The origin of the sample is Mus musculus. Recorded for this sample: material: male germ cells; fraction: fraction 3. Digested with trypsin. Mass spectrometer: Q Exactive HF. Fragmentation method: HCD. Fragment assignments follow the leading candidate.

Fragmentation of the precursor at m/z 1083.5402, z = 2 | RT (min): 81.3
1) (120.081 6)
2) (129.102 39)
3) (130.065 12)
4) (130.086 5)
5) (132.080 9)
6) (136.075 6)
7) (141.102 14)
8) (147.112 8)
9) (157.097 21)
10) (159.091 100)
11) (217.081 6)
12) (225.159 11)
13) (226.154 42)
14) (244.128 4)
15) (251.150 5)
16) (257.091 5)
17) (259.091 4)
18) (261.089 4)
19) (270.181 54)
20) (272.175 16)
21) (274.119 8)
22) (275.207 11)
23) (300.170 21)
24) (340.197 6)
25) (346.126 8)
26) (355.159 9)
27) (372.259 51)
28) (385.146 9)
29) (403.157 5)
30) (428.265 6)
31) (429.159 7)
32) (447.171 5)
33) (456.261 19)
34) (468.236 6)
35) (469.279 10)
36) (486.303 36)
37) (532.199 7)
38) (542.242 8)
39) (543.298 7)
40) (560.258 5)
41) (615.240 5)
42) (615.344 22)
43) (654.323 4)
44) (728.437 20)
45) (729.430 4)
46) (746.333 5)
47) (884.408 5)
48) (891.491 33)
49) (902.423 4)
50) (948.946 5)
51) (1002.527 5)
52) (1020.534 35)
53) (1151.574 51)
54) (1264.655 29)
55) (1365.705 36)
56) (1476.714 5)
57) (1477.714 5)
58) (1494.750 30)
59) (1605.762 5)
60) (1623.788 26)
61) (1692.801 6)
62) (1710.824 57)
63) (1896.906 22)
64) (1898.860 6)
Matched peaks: 129.102 is a2, 130.086 is y1-NH3, 136.075 is immonium Y, 147.112 is y1, 157.097 is b2, 159.091 is immonium W, 217.081 is internal SE, 226.154 is internal PK, 259.091 is internal EE, 261.089 is internal ME, 270.181 is b3, 272.175 is internal IW-CO, 274.119 is internal WS, 275.207 is y2, 300.170 is internal IW, 340.197 is internal NPK, 346.126 is internal SEE, 372.259 is y3, 403.157 is internal WSE, 428.265 is a4, 447.171 is internal SEET, 456.261 is b4, 469.279 is y4-NH3, 486.303 is y4, 532.199 is internal WSEE, 615.344 is y5, 654.323 is b6-H2O, 884.408 is b8-H2O, 891.491 is y7, 902.423 is b8, 948.946 is y15(2+), 1002.527 is y8-H2O, 1020.534 is y8, 1151.574 is y9, 1264.655 is y10, 1365.705 is y11, 1477.714 is y12-NH3, 1494.750 is y12, 1623.788 is y13, 1692.801 is y14-H2O, 1710.824 is y14, 1896.906 is y15
Interpretation: GVIWSEETLMEYLENPKK
Probability: 99%
Molecular formula: C98H152N22O31S
Share of listed intensity explained: 84%
Bonds covered: 15 of 17
Protein match: Cytochrome c, testis-specific (Cyct, P00015)
Protein positions: 57-74
Protein's organism: Mus musculus
Measured neutral mass: 2165.066 Da